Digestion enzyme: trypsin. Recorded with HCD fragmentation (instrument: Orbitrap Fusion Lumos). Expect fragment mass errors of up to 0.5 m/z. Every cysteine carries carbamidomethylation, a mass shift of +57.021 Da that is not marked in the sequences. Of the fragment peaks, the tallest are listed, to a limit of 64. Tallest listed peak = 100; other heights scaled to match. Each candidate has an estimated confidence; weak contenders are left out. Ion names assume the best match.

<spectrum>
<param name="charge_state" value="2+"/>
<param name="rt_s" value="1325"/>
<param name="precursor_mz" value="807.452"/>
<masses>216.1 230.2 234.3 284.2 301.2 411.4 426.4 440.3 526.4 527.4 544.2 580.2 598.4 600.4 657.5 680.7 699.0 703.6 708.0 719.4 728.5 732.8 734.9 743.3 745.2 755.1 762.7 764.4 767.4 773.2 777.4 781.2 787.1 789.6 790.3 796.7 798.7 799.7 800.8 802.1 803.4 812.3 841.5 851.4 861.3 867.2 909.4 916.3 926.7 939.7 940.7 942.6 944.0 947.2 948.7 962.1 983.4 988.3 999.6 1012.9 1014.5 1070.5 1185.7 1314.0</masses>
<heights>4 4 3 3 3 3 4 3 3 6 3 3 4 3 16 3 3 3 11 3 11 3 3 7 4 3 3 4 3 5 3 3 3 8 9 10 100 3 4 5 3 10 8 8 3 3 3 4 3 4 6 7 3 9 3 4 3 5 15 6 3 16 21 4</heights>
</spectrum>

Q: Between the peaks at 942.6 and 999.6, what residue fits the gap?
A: Measured gap 57.0 versus residue mass 57.0: a match to glycine (G).

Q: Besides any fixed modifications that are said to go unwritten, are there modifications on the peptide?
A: No, none to report.

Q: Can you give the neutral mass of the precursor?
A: 1612.889 Da, where the mass equals 2 times (m/z − 1.00728).

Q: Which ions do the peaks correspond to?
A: 284.2 b(3)-NH3 | 301.2 b(3) | 411.4 b(4)-H2O | 526.4 b(5)-H2O | 527.4 b(5)-NH3 | 544.2 b(5) | 598.4 b(6)-NH3 | 600.4 y(5) | 657.5 y(6) or y(13)++ | 708.0 y(14)++ | 728.5 y(7) | 798.7 precursor-H2O++ | 841.5 y(8) | 942.6 y(9) | 999.6 y(10) | 1014.5 b(11) | 1070.5 y(11) | 1185.7 y(12)

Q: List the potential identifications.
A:
#1 QATKDAGTIAGLNVVR [almost certain, 99%]

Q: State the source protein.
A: Heat shock 70 kDa protein C (hsp-3, P27420), residues 187 to 202.

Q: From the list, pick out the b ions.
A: b3, b5 and b11.